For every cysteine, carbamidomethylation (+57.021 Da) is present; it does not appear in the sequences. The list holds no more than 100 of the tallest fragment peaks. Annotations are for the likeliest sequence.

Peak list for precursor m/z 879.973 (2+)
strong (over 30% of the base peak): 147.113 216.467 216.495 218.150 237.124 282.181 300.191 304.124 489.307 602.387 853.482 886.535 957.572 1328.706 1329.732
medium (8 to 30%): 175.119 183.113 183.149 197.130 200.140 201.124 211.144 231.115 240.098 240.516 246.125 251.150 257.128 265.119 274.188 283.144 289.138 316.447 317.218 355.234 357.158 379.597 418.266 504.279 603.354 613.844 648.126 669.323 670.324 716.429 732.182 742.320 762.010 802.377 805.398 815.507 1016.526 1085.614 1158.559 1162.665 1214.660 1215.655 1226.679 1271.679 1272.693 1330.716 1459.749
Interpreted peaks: 147.113 is y1 +K; 218.150 is y2 +A; 317.218 is y3 +V; 418.266 is y4 +T; 489.307 is y5 +A; 602.387 is y6 +L; 815.507 is y8 +NV; 886.535 is y9 +A; 957.572 is y10 +A; 1214.660 is y12 +EQ; 1271.679 is y13 +G; 1328.706 is y14 +G; 1459.749 is y15 +M; 201.124 is b2 +IS; 300.191 is b3 +V; 802.377 is b8; 200.140 is y2-H2O; 183.113 is b2-H2O; 282.181 is b3-H2O; 231.115 is internal VM; 1215.655 is y12 M+1; 1272.693 is y13 M+1
ID: ISVMGGEQAANVLATVAK
Conf.: 99%
Calculated monoisotopic mass: 1757.9346 Da
Matched intensity: 49%
Taxon: Bos taurus
Precursor neutral mass: 1757.931 Da

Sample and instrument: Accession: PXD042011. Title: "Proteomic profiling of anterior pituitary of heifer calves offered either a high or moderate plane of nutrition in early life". The sample was taken from Bos taurus. Recorded for this sample: material: anterior pituitary; treatment: high plane of nutrition; time: 21 weeks of age. The digestion used trypsin. MS instrument: Q Exactive HF | fragmentation: HCD.